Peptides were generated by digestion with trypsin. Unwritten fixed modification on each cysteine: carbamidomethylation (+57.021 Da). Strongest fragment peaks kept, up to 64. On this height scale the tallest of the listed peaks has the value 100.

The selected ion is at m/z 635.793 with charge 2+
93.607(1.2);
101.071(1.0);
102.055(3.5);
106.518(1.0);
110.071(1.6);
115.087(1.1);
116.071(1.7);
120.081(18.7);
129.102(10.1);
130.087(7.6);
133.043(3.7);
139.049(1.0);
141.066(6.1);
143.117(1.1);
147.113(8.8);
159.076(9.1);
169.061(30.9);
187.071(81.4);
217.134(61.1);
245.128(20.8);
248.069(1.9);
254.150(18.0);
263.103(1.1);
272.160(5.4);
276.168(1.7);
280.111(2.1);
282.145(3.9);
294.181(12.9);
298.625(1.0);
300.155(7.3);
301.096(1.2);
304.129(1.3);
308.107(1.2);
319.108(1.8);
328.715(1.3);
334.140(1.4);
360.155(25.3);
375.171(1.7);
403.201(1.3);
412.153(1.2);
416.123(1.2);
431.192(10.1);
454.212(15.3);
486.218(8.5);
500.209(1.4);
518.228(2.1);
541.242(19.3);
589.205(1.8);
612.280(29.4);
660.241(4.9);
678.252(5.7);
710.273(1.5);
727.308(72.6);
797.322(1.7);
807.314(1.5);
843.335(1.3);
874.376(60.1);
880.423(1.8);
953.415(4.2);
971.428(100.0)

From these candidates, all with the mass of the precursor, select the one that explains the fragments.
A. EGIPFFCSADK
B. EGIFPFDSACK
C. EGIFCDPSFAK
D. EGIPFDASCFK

The peptide is EGIPFDASCFK (D).

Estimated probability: 99%
Peaks accounted for:
| m/z | ion |
|---|---|
| 971.428 | y8 |
| 187.071 | b2 |
| 727.308 | y6 |
| 217.134 | PF-CO internal |
| 874.376 | y7 |
| 169.061 | b2-H2O |
| 612.280 | y5 |
| 360.155 | PFD internal |
| 245.128 | PF internal |
| 541.242 | y4 |
| 120.081 | Imm-F |
| 454.212 | y3 |
| 294.181 | y2 |
| 431.192 | PFDA internal |
| 129.102 | y1-H2O |
| 159.076 | a2 |
| 147.113 | y1 |
| 486.218 | y8++ |
| 130.087 | y1-NH3 |
| 300.155 | b3 |
| 678.252 | PFDASC internal |
| 272.160 | a3 |
| 953.415 | y8-H2O |
| 282.145 | b3-H2O |
| 133.043 | Imm-C(cam) |
| 102.055 | a1 |
| 280.111 | CF-CO internal |
| 518.228 | PFDAS internal |
| 248.069 | SC internal |
| 319.108 | ASC internal |
| 276.168 | y2-H2O |
| 334.140 | FDA internal |
| 301.096 | ASC-H2O internal |
| 308.107 | CF internal |
| 263.103 | FD internal |